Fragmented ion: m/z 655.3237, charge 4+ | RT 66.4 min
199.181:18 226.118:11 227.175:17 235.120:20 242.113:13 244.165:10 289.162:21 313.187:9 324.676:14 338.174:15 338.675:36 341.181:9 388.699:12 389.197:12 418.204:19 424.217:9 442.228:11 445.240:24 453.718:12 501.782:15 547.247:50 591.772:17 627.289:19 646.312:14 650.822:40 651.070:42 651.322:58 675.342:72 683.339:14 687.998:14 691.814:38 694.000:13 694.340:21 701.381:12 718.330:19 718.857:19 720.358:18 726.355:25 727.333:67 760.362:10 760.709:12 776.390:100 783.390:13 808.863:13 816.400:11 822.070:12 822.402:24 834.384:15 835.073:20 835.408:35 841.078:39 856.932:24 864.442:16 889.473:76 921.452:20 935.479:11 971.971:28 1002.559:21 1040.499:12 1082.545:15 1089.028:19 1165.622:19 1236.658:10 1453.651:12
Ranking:
  PGSVTPHTEFEAEAYILTKEEGGR (99%)
Modifications: none; Formula: C115H176N30O40; Calculated mass: 2617.2660 Da; Error: -0.1 ppm; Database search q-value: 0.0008; Protein: Elongation factor Tu (tuf1, A1B002); Position in protein: 293-316; Residues the ladder does not order: G22-R24
What each peak is: 776.390: y7 | 889.473: y8 | 675.342: y6 | 727.333: b14^2+ | 651.322: precursor-17^4+ iso1 | 547.247: y5 | 651.070: precursor-17^4+ | 650.822: precursor-18^4+ | 841.078: y23^3+ | 691.814: b13^2+ | 338.675: b7^2+ | 971.971: y17^2+ | 726.355: y19^3+ | 856.932: y15^2+ | 822.402: y22^3+ iso1 | 445.240: y8^2+ | 694.340: y18^3+ iso1 | 289.162: y3 | 1002.559: y9 | 921.452: y16^2+ | 235.120: internal-PH | 627.289: b12^2+ | 418.204: y4 | 1089.028: y19^2+ | 1165.622: y10 | 718.330: b14-18^2+ | 199.181: internal-IL-28 | 227.175: internal-IL | 591.772: b11^2+ | 501.782: y9^2+ | 338.174: y6^2+ | 694.000: y18^3+ | 783.390: y14^2+ | 808.863: b15^2+ | 242.113: b3 | 1040.499: y18^2+ | 389.197: b8^2+ | 822.070: y22^3+ | 1453.651: b14 | 453.718: b9^2+ | 388.699: y7^2+ | 442.228: b5 | 1236.658: y11 | 313.187: a4 | 424.217: b5-18 | 341.181: b4

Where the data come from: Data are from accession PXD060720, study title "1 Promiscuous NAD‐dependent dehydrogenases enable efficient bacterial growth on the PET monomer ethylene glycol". The biological source of the sample is Paracoccus denitrificans SD1. Experimental condition: material: cells. Digestion protease: trypsin. The peptide ions were fragmented by HCD; the mass spectrometer was Orbitrap Exploris 480.